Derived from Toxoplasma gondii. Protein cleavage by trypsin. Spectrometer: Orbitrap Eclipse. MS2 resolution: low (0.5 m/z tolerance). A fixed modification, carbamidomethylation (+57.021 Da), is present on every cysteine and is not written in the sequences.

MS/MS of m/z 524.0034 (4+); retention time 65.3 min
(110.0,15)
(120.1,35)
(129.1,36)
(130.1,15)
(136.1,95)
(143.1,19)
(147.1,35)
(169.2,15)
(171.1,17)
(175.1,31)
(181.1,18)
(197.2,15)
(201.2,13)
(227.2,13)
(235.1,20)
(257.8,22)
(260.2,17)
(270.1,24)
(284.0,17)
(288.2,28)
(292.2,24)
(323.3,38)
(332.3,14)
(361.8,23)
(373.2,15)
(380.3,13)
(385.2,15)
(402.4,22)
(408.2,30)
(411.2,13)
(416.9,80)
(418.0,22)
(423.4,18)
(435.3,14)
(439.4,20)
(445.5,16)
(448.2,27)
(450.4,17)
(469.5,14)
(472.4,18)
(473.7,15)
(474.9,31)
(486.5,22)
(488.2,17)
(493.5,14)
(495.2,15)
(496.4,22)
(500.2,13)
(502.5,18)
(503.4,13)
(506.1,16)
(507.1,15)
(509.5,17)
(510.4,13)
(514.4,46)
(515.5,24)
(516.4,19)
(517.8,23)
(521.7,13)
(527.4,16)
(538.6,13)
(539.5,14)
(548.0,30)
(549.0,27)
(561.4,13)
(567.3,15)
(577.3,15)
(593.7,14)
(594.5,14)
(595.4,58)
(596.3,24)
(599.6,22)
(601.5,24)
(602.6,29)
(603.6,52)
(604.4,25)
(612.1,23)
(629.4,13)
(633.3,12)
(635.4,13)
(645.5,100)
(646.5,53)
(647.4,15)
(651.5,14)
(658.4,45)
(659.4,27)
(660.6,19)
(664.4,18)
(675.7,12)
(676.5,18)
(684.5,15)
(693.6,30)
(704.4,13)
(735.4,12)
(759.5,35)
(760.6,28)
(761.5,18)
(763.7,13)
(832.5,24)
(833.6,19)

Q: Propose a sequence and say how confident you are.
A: SM[+15.9949]VNFLYQFDPAHAATHK
Probability: 0.99

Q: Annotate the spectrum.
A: 110.0: Imm-H; 120.1: Imm-F; 129.1: y1-H2O; 136.1: Imm-Y; 147.1: y1; 235.1: b2; 385.2: y3; 416.9: y8²⁺; 448.2: b4; 527.4: y5; 548.0: y10²⁺; 595.4: b5; 596.3: b5 isotope; 612.1: y11²⁺; 664.4: y6; 693.6: y12²⁺; 735.4: y7; 832.5: y8

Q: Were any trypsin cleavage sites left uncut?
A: There are none.

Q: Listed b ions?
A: b2, b4 and b5.

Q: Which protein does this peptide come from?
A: Nucleoporin Nup54 alpha-helical domain-containing protein (TGME49_248500, A0A125YJ23), residues 98 to 115.